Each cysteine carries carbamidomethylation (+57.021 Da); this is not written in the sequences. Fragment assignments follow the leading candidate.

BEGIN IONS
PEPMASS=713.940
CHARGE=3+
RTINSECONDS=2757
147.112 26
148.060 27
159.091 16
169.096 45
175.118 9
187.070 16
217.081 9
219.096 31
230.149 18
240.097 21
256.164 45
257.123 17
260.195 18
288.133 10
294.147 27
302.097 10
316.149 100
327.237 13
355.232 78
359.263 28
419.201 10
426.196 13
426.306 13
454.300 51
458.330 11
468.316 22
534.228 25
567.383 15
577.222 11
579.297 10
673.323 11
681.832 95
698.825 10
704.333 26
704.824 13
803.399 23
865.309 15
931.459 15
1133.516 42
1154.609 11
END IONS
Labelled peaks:
* 148.06 = y1
* 159.09 = imm. W
* 219.10 = y2
* 288.13 = b2
* 302.10 = int. DGE
* 316.15 = y3
* 426.20 = y4-H2O
* 577.22 = b5
* 865.31 = b7
Putative peptide: WTSDSCQADGEDSEQQPAE
Probability correct: 0.90
Molecular formula: C84H122N24O40S
Bond coverage: 6 of 18
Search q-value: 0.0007
Protein match: 14-3-3 domain-containing protein (ywhaz, A0A671TNW1)
Location: 229-247
Specificity: one end was not made by the enzyme

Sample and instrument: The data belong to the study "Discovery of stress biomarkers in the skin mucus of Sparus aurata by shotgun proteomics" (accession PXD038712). The sample under study is from Sparus aurata. Sample conditions: material: skin mucus; treatment: hypoxia. Digestion of the proteins employed trypsin. MS used: Q Exactive.